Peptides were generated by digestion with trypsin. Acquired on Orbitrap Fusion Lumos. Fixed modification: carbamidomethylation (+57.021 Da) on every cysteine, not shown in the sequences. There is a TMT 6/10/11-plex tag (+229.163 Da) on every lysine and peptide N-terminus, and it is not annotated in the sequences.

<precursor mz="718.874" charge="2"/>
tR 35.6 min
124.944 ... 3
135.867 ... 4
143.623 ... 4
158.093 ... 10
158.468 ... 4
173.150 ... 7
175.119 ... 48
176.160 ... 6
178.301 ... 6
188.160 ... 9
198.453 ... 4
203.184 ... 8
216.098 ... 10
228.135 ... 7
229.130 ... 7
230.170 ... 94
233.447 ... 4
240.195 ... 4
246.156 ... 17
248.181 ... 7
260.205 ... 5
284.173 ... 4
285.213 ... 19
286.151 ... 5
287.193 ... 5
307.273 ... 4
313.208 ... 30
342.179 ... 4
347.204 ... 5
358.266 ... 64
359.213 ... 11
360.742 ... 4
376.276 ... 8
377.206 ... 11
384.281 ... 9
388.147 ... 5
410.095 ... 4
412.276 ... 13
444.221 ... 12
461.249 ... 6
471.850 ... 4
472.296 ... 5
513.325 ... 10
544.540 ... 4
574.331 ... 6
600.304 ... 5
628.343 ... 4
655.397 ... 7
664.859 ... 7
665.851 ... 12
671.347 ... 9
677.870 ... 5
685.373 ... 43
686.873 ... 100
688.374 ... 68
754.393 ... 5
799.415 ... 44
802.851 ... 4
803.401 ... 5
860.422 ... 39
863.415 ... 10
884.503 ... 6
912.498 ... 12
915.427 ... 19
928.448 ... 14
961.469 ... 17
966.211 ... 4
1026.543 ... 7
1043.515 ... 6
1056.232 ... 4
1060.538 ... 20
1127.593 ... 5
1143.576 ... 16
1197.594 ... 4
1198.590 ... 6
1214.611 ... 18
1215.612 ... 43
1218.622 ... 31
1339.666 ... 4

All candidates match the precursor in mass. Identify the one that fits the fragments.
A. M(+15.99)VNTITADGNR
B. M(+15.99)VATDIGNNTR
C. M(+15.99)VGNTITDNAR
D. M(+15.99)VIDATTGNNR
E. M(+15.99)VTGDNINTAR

Candidate E: M(+15.99)VTGDNINTAR.

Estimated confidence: confident, 99%
Assigned peaks: {"158.093": "y1-NH3", "175.119": "y1", "229.130": "y2-NH3", "230.170": "intact tag", "246.156": "y2", "342.179": "internal NIN", "347.204": "y3", "377.206": "b1", "388.147": "internal TGDN", "412.276": "b2-CH4SO", "444.221": "y4-NH3", "461.249": "y4", "513.325": "b3-CH4SO", "574.331": "y5", "671.347": "y6-NH3", "685.373": "b5-CH4SO", "686.873": "prec-CH4SO²⁺", "688.374": "y6", "799.415": "b6-CH4SO", "803.401": "y7", "860.422": "y8", "863.415": "b6", "912.498": "b7-CH4SO", "961.469": "y9", "1026.543": "b8-CH4SO", "1043.515": "y10-NH3", "1060.538": "y10", "1127.593": "b9-CH4SO"}